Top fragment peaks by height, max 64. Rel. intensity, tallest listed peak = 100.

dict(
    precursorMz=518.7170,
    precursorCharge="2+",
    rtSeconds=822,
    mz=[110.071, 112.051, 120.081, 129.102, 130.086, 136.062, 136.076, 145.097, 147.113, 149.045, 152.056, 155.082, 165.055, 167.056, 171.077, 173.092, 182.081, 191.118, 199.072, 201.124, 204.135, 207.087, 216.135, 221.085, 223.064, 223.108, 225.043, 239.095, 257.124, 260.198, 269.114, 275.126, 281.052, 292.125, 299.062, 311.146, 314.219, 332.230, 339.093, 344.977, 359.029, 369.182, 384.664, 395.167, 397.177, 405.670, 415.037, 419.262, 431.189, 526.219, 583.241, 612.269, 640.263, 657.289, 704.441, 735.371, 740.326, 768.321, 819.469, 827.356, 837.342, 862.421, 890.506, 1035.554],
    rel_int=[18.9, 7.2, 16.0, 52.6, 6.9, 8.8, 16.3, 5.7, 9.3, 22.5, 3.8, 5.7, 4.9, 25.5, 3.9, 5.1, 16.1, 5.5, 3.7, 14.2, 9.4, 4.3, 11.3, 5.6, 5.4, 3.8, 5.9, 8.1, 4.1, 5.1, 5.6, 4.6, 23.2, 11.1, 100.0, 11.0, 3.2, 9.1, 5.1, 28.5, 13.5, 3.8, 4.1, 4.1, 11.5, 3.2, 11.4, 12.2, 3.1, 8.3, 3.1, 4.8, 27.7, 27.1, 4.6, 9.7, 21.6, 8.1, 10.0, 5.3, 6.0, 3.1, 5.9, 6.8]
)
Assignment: RCHEGGQSY
Chance of being right: 0.99
Competing matches: none close
Matched intensity: 23%
Bonds covered: 6 of 8
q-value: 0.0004
From protein: Fibronectin (FN1, P02751)
Protein's organism: Homo sapiens
Neutral mass: 1035.419 Da
Annotation: 110.07 = imm H | 136.08 = imm Y | 182.08 = y_1 | 269.11 = y_2 | 292.13 = b_5++ | 369.18 = a_3 | 384.66 = b_7++ | 397.18 = b_3 | 526.22 = b_4 | 583.24 = b_5 | 612.27 = a_6 | 640.26 = b_6 | 740.33 = a_7 | 768.32 = b_7 | 837.34 = b_8-H2O

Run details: Origin (species): Homo sapiens. No digest: the peptides were measured without adding a protease. Data acquired on orbitrap.